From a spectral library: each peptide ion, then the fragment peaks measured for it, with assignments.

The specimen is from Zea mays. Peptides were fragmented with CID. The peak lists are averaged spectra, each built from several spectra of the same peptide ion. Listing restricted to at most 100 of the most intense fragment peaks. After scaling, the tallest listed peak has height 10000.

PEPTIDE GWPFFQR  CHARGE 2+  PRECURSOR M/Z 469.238
694.357 -> 10000 "y5"
597.306 -> 3760 "y4"
450.247 -> 1931 "y3"
696.371 -> 907
244.105 -> 685 "b2"
347.681 -> 556 "y5++"
689.346 -> 513
451.243 -> 477 "y3 isotope"
377.194 -> 452
346.677 -> 351
358.177 -> 343
457.156 -> 323
535.247 -> 280
685.362 -> 278
694.300 -> 272
663.293 -> 270
245.104 -> 264
432.266 -> 256
497.292 -> 256
695.415 -> 256
688.364 -> 247
241.126 -> 241
608.301 -> 221
216.105 -> 219 "a2"
400.226 -> 211
303.171 -> 209 "y2"
839.434 -> 205
476.258 -> 201
422.177 -> 197
580.273 -> 191 "y4-NH3"
840.422 -> 191
677.324 -> 187 "y5-NH3"
698.180 -> 185
731.398 -> 183
744.371 -> 183
691.414 -> 179
763.426 -> 175
451.087 -> 172
580.220 -> 170
464.311 -> 164
414.802 -> 160
459.672 -> 158
652.336 -> 158
614.336 -> 156
752.308 -> 156
451.480 -> 152
660.274 -> 148
710.919 -> 148
392.193 -> 146 "internal-PFF"
696.164 -> 146
679.276 -> 140
492.252 -> 138
585.312 -> 134
669.925 -> 134
688.414 -> 132
793.431 -> 132
697.363 -> 128
699.815 -> 122
604.168 -> 116
188.234 -> 114
811.428 -> 114
578.318 -> 107
797.400 -> 107
558.344 -> 106
450.639 -> 104
Conf.: highly likely, 95%

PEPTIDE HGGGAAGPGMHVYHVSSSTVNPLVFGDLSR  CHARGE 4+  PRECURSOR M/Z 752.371
694.342 -> 10000 "y6"
793.409 -> 8247 "y7"
668.634 -> 6035 "b21+++"
1003.545 -> 4199 "y9"
1002.448 -> 4048 "b21++"
547.275 -> 3484 "y5"
701.319 -> 2839 "b22+++ isotope"
591.593 -> 2795
502.274 -> 2454 "y9++"
945.930 -> 2117 "b20++ isotope"
624.617 -> 1777
906.494 -> 1770 "y8"
945.427 -> 1615 "b20++"
700.985 -> 1606 "b22+++"
886.888 -> 1598 "b19-H2O++"
748.357 -> 1550 "precursor-NH3++++ isotope"
597.597 -> 1488 "b19+++"
1117.584 -> 1478 "y10"
895.893 -> 1445 "b19++"
585.590 -> 1373
559.294 -> 1283 "y10++"
936.422 -> 1246 "b20-H2O++"
748.103 -> 1108 "precursor-NH3++++"
662.962 -> 1035
738.676 -> 965 "b23+++"
630.619 -> 901 "b20+++"
714.823 -> 824 "b15++"
665.291 -> 812 "b14++"
621.620 -> 708
557.912 -> 662
542.269 -> 660
653.625 -> 624
729.346 -> 617
1129.564 -> 611
1128.555 -> 609
375.229 -> 581 "y3"
733.005 -> 561
793.335 -> 558 "b10"
845.369 -> 536 "b18++"
490.256 -> 534 "y4"
596.761 -> 520 "b13++"
659.303 -> 496
563.913 -> 487 "b18+++"
1108.021 -> 478 "b23++ isotope"
836.367 -> 475 "b18-H2O++"
758.338 -> 449 "b16++"
877.882 -> 439
772.036 -> 438
325.180 -> 421 "internal-NPL"
993.950 -> 418
588.601 -> 406
621.289 -> 385
310.206 -> 385 "internal-PLV"
792.848 -> 379 "b17-H2O++"
931.429 -> 367
582.769 -> 362
873.883 -> 361
695.647 -> 360
535.237 -> 345
577.252 -> 345
866.415 -> 340
651.292 -> 339
953.943 -> 331
724.004 -> 329
1107.516 -> 320 "b23++"
934.414 -> 310
588.265 -> 308
1072.566 -> 304
988.451 -> 298
662.289 -> 291 "b9"
905.912 -> 289
Conf.: almost certain, 99%

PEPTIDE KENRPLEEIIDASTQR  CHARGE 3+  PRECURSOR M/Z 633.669
677.309 -> 10000 "y6"
790.393 -> 6852 "y7"
562.287 -> 5310 "y5"
627.986 -> 4894 "precursor-NH3+++"
555.294 -> 4576 "b9++"
498.754 -> 3836 "b8++"
628.643 -> 3097
611.832 -> 2759 "b10++"
491.252 -> 2730 "y4"
885.938 -> 2504 "y15++"
1109.582 -> 2198 "b9"
669.345 -> 2084 "b11++"
541.296 -> 2080
903.484 -> 1916 "y8"
996.498 -> 1657 "b8"
748.372 -> 1607 "b13++"
821.927 -> 1588 "y14++ isotope"
546.779 -> 1576 "b9-NH3++"
627.656 -> 1538 "precursor-H2O+++"
821.415 -> 1313 "y14++"
490.236 -> 1139 "b8-NH3++"
704.860 -> 1048 "b12++"
597.840 -> 984
528.276 -> 957 "b4"
679.308 -> 919
686.339 -> 917 "y12++"
867.450 -> 886 "b7"
1032.517 -> 849 "y9"
Conf.: almost certain, 99%

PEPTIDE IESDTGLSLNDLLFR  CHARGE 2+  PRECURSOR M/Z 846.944
977.529 -> 10000 "y8"
777.414 -> 4272 "y6"
890.497 -> 3989 "y7"
1147.630 -> 3523 "y10"
603.253 -> 3188 "b6"
716.335 -> 2942 "b7"
838.425 -> 2583 "precursor-NH3++"
837.926 -> 2201 "precursor-H2O++"
717.352 -> 2003 "y13-NH3++"
688.340 -> 1852 "a7"
698.326 -> 1759 "b7-H2O"
1090.612 -> 1637 "y9"
803.370 -> 1578 "b8"
548.346 -> 1577 "y4"
1248.683 -> 1572 "y11"
663.373 -> 1562 "y5"
546.232 -> 1534 "b5"
726.373 -> 1517 "y13++ isotope"
585.243 -> 1483 "b6-H2O"
243.129 -> 1414 "b2"
445.186 -> 1405 "b4"
725.868 -> 1355 "y13++"
322.181 -> 1288 "y2"
785.356 -> 1255 "b8-H2O"
1450.738 -> 1252 "y13"
330.159 -> 1227 "b3"
528.222 -> 1220 "b5-H2O"
435.264 -> 1199 "y3"
1153.571 -> 1174
1152.560 -> 1119
848.906 -> 1093
790.390 -> 984 "y14++"
716.864 -> 943 "y13-H2O++"
781.389 -> 856 "y14-H2O++"
624.843 -> 801 "y11++"
490.170 -> 742
916.453 -> 694 "b9"
1363.707 -> 678 "y12"
518.239 -> 660 "a5"
433.151 -> 615 "internal-ESDT"
672.278 -> 452
Conf.: almost certain, 99%

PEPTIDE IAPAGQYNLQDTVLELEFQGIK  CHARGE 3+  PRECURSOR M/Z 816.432
963.501 -> 10000 "y8"
1076.584 -> 9858 "y9"
834.461 -> 9180 "y7"
721.377 -> 7681 "y6"
592.336 -> 4692 "y5"
677.333 -> 4321
636.804 -> 3496
928.474 -> 3110 "b9"
538.289 -> 2576 "b6"
585.274 -> 2445
544.745 -> 2407
627.799 -> 2385
686.337 -> 2352
701.352 -> 2191 "b7"
742.880 -> 1829
744.360 -> 1814
535.741 -> 1669
1272.606 -> 1602 "b12"
631.273 -> 1583 "internal-PAGQYN"
807.400 -> 1520
445.269 -> 1445 "y4"
1056.531 -> 1442 "b10"
1175.651 -> 1420 "y10"
317.211 -> 1414 "y3"
872.414 -> 1229
1088.488 -> 1132
1070.477 -> 1085
594.276 -> 1048
1371.674 -> 1044 "b13"
1254.592 -> 1039 "b12-H2O"
1171.558 -> 1039 "b11"
1132.066 -> 1036 "y20++"
1187.549 -> 1002
987.439 -> 973
946.487 -> 932 "y8-H2O isotope"
1058.563 -> 923
945.488 -> 886 "y8-H2O"
749.044 -> 801
517.232 -> 739 "internal-PAGQY"
651.321 -> 709
Conf.: almost certain, 99%